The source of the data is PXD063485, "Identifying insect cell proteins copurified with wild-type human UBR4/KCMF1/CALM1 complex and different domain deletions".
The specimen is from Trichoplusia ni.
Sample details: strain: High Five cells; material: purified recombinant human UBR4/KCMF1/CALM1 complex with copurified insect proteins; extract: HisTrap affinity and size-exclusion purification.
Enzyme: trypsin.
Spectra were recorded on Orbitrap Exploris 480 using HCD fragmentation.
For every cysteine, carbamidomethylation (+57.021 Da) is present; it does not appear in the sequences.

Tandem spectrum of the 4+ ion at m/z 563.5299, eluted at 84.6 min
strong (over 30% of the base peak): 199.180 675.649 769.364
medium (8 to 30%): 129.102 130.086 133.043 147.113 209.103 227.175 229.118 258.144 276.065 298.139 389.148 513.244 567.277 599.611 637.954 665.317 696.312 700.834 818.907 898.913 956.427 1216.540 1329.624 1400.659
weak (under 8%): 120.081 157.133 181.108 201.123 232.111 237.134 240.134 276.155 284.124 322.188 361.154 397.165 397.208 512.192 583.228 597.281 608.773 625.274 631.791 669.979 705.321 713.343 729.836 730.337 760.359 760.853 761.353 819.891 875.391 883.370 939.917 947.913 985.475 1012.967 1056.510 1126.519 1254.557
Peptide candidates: {"IILDCVHAICAFRDYQEK": "99%"}
Mods: only the fixed ones | Molecular formula: C99H155N27O29S2 | Calculated mass: 2250.0925 Da | Mass error: -0.9 ppm | Explained intensity: 82% | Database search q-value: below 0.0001 | From protein: EIF-2-alpha kinase activator GCN1 (LOC113504678, A0A7E5WRW0) | Residues: 638-655 | Taxon: Trichoplusia ni | Order not shown by the fragments: C5-V6, F12-D14, Y15-Q16
Peak labels:
147.11: y1
276.16: y2
567.28: y4
985.48: y7
1056.51: y8
1216.54: y9
608.77: y9++
1329.62: y10
665.32: y10++
1400.66: y11
700.83: y11++
769.36: y12++
513.24: y12+++
898.91: y14++
599.61: y14+++
956.43: y15++
637.95: y15+++
1012.97: y16++
675.65: y16+++
713.34: y17+++
227.18: b2
129.10: y1-H2O
130.09: y1-NH3
258.14: y2-H2O
760.36: y12-H2O++
760.85: y12-NH3++
947.91: y15-NH3++
199.18: a2
181.11: HA-CO internal
201.12: LD-CO internal
209.10: HA internal
229.12: LD internal
237.13: VH internal
276.07: DC internal
322.19: HAI internal
389.15: LDC internal
397.17: CVH internal
512.19: DCVH internal
120.08: imm(F)
133.04: imm(C(cam))
761.35: y12-NH3++ isotope